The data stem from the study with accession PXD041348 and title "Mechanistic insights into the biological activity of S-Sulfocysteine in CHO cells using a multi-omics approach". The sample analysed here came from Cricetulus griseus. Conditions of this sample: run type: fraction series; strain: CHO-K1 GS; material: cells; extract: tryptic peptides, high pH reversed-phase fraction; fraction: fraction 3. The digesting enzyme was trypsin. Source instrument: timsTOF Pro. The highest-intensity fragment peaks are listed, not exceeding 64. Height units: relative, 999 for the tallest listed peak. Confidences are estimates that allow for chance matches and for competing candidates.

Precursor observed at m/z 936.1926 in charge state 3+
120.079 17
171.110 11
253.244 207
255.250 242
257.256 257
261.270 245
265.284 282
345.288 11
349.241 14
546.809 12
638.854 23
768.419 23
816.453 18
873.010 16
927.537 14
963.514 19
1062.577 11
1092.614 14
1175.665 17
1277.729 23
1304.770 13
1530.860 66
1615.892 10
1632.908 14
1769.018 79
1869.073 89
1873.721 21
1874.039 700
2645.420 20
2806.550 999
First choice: [TMTpro]-GVTGSQEVITPEIVPLDC[Carbamidomethyl]K[TMTpro]R
Certainty: 0.90
PTMs: a TMTpro tag on the N-terminus, carbamidomethylation on C18 and a TMTpro tag on K19 | Elemental formula: C110[13C]14H210N28[15N]4O38S
Peak identities: {"546.809": "y6 2+", "816.453": "y11 2+", "873.010": "y12 2+", "963.514": "b7", "1062.577": "b8", "1092.614": "y6", "1175.665": "b9", "1304.770": "y8", "1530.860": "y10", "1615.892": "b13", "2806.550": "prec"}